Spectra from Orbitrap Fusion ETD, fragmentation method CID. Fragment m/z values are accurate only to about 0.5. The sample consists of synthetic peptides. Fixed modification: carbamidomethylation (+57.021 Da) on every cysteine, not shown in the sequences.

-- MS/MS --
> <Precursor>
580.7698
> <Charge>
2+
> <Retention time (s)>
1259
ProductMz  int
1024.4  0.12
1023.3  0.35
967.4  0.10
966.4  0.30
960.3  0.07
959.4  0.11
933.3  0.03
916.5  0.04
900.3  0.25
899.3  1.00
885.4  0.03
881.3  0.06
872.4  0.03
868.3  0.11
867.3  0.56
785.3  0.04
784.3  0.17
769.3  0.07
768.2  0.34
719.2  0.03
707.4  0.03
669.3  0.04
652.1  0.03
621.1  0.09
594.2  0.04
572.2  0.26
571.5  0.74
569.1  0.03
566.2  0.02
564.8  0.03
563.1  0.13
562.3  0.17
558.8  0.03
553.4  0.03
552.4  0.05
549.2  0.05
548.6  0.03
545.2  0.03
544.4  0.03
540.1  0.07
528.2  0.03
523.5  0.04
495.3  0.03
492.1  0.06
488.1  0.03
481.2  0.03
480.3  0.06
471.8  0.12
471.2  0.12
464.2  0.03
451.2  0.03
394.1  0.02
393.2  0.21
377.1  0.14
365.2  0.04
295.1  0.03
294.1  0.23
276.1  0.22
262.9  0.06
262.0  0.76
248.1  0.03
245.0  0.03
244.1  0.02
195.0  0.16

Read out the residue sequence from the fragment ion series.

Precursor: m/z 580.7698; charge: 2+; neutral mass: 1159.525 Da.

From the C-terminus, the y series, with water plus one proton (19.018) as its origin:
y2 262.0: +243.0 = tentatively D + K/Q, or E + N, or G + W, or R + S, order unknown
y3 377.1: +115.1 = D
y4 492.1: +115.0 = D
y5 621.1: +129.0 = E
y6 768.2: +147.1 = F
y7 867.3: +99.1 = V
y8 966.4: +99.1 = V
y9 1023.3: +56.9 = G
Last y ion to whole peptide (MH+): 137.2 = H

Reading the b ions from the N-terminus, with a proton (1.007) as the start:
b2 195.0: +194.0 = tentatively G + H, or P + P, order unknown
b3 294.1: +99.1 = V
b4 393.2: +99.1 = V
b5 540.1: +146.9 = F
b6 669.3: +129.2 = E
b7 784.3: +115.0 = D
b8 899.3: +115.0 = D
From: last b ion; to: whole peptide (MH+ - H2O); difference: 243.2 = tentatively D + K/Q, or E + N, or G + W, or R + S, order unknown

Partial sequence: HGVVFEDD{243.0}.

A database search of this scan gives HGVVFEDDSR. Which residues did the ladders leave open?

243.0: SR, 243.133 by calculation
Total: 1159.526 Da calculated, 1159.525 Da from the precursor.

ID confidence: confident
Peak identities: 899.3 b8 | 262.0 y2 | 571.5 precursor-18(2+) | 867.3 y7 | 1023.3 y9 | 768.2 y6 | 966.4 y8 | 900.3 b8+i | 294.1 b3 | 276.1 b3-18 | 393.2 b4 | 784.3 b7 | 195.0 b2 | 377.1 y3 | 1024.4 y9+i | 868.3 y7+i | 967.4 y8+i | 621.1 y5 | 540.1 b5 | 769.3 y6+i | 881.3 b8-18 | 492.1 y4 | 669.3 b6 | 365.2 a4 | 785.3 b7+i | 245.0 y2-17 | 244.1 y2-18 | 394.1 b4+i